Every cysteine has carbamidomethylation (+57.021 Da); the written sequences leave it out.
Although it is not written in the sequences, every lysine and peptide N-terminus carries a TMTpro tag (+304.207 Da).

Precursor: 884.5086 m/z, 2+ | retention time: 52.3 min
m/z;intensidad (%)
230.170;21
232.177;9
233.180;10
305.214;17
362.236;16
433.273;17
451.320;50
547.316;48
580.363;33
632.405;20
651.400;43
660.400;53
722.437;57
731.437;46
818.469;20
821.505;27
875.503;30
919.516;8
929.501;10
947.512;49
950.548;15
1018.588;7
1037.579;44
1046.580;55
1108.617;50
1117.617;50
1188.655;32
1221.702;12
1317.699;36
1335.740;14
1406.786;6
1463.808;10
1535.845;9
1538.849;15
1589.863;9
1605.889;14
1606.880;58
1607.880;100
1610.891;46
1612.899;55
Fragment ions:
ion	m/z
y(1)	451.320
y(2)	580.363
y(3)	651.400
y(4)	722.437
y(5)	821.505
y(6)	950.548
y(7)	1037.579
y(8)	1108.617
y(9)	1221.702
y(10)	1335.740
y(11)	1406.786
b(1)	362.236
b(2)	433.273
b(3)	547.316
b(4)	660.400
b(5)	731.437
b(6)	818.469
b(7)	947.512
b(8)	1046.580
b(9)	1117.617
b(10)	1188.655
b(11)	1317.699
b(7)-H2O	929.501
a(4)	632.405
a(7)	919.516
a(8)	1018.588
parent-H2O 2+	875.503
whole tag	305.214
What it could be:
1. GANIASEVAAEK (prob. 99%)
Elemental formula: C64[13C]14H132N16[15N]4O25
Mass error: +0.2 ppm
Bonds covered: 11 of 11
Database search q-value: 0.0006
Specificity: one end was not made by the enzyme
Order taken from the database: none

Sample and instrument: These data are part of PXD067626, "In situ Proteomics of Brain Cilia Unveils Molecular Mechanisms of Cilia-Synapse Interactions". The sample analysed here came from Mus musculus. Recorded for this sample: extract: streptavidin-enriched biotinylated proteins; fraction: fraction 4. Digest: trypsin. Peptide fragmentation: HCD.